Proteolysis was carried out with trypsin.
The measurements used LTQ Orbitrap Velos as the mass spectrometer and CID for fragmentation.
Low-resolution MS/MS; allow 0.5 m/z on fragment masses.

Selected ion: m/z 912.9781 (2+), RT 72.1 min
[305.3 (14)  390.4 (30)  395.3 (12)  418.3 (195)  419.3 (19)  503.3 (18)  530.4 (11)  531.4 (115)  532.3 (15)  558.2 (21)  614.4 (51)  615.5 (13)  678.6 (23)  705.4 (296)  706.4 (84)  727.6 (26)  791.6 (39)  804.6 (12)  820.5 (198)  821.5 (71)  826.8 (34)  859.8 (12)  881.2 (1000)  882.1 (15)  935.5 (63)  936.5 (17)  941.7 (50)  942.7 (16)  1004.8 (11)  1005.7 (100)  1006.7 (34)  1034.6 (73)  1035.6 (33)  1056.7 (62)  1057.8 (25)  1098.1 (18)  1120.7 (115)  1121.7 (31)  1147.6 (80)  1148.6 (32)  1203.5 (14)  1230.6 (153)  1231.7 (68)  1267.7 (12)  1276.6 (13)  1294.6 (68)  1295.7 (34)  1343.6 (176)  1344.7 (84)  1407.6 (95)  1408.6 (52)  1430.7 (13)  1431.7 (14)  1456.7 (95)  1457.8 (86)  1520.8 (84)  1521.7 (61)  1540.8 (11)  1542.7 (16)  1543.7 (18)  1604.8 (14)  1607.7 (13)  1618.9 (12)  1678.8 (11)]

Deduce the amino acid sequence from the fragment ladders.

The precursor ion at m/z 912.9781 carries charge 2+, so its neutral mass is 1823.942 Da.

Take water plus a proton (19.018) as the start and read the y series from the C-terminus:
y? 395.3: +376.3 = residues not identified by this step
y? 558.2: +162.9 = Y
y? 705.4: +147.2 = F
y? 820.5: +115.1 = D
y? 935.5: +115.0 = D
y? 1034.6: +99.1 = V
y? 1147.6: +113.0 = L/I
y? 1294.6: +147.0 = a gap consistent with F, or M(+15.99)
y? 1407.6: +113.0 = L/I
From the end of the y ladder to the whole peptide (MH+): 417.3 = L/I with the terminal +304.21

The b series goes from the N-terminus, and its starting value is a proton (1.007):
b1 418.3: +417.3 = L/I with the terminal +304.21
b2 531.4: +113.1 = L/I
b3 678.6: +147.2 = a gap consistent with F, or M(+15.99)
b4 791.6: +113.0 = L/I
b6 1005.7: +214.1 = a gap (could be D + V, or L/I + T, in either order)
b7 1120.7: +115.0 = D
b8 1267.7: +147.0 = F
b9 1430.7: +163.0 = Y
The gap from the last b ion to the whole peptide (MH+, less water) is 376.2, which corresponds to residues not identified by this step

Reading, N- to C-terminus: (+304.21)-LL[gap 147.2]LVDDFY[gap 376.3] (unresolved stretches are given as masses). Any L could be I.

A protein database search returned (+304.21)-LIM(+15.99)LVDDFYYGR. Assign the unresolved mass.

The gap of 147.2 is M(+15.99), calculated 147.035.
The gap of 376.3 is YGR, calculated 376.186.
Peptide mass: 1823.943 Da (calculated).

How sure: 99%
Identified fragments: 390.4: a1 | 395.3: y3 | 418.3: b1 | 419.3: b1 13C | 531.4: b2 | 532.3: b2 13C | 558.2: y4 | 678.6: b3 | 705.4: y5 | 706.4: y5 13C | 791.6: b4 | 820.5: y6 | 821.5: y6 13C | 935.5: y7 | 936.5: y7 13C | 1005.7: b6 | 1006.7: b6 13C | 1034.6: y8 | 1035.6: y8 13C | 1120.7: b7 | 1121.7: b7 13C | 1147.6: y9 | 1148.6: y9 13C | 1267.7: b8 | 1294.6: y10 | 1295.7: y10 13C | 1407.6: y11 | 1408.6: y11 13C | 1430.7: b9 | 1431.7: b9 13C